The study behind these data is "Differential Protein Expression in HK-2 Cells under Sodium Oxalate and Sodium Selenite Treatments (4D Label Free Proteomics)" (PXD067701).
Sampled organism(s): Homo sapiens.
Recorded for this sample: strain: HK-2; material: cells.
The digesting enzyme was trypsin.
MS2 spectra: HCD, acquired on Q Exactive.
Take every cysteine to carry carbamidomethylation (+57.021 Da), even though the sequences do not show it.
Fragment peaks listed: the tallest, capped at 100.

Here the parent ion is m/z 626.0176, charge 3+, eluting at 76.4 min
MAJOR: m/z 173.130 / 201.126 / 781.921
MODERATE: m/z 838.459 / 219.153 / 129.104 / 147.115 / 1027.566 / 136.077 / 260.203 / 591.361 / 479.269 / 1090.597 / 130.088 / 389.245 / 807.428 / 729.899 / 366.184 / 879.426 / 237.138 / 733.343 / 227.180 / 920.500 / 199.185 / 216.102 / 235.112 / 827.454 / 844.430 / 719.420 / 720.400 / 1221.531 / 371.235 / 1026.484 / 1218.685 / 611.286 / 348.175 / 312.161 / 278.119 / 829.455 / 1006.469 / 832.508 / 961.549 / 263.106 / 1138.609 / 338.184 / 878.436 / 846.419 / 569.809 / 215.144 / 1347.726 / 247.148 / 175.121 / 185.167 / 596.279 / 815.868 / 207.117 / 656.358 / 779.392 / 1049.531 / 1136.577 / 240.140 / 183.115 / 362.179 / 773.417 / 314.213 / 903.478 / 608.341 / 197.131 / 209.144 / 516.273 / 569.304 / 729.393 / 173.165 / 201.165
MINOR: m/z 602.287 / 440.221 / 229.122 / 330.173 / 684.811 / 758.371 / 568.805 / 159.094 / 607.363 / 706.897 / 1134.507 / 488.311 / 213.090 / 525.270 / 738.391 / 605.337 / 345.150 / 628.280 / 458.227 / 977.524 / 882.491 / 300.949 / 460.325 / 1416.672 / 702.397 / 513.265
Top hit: SLLSQEKEELQMSLLK
Assignment confidence: confident
Mods: none | Mass error: +15.3 ppm | Share of listed intensity explained: 43% | Cleavages seen: 13 of 15 | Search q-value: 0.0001 | Protein match: Thyroid receptor-interacting protein 11 (TRIP11, Q15643) | Protein positions: 432-447 | Species: Homo sapiens | Precursor neutral mass: 1875.031 Da | Stretches of unproven order: S1-L2, S13-L14
Assigned peaks: 173.130: a2 | 201.126: b2 | 781.921: y13++ | 838.459: y14++ | 129.104: y1-H2O | 147.115: y1 | 260.203: y2 | 591.361: y5 | 1090.597: y9 | 130.088: y1-NH3 | 729.899: y12-NH3++ | 719.420: y6 | 1218.685: y10 | 829.455: y14-H2O++ | 832.508: y7 | 961.549: y8 | 1347.726: y11 | 183.115: b2-H2O | 773.417: y13-NH3++ | 314.213: b3 | 729.393: y12-H2O++ | 738.391: y12++ | 458.227: internal LSQE | 460.325: y4 | 702.397: y6-NH3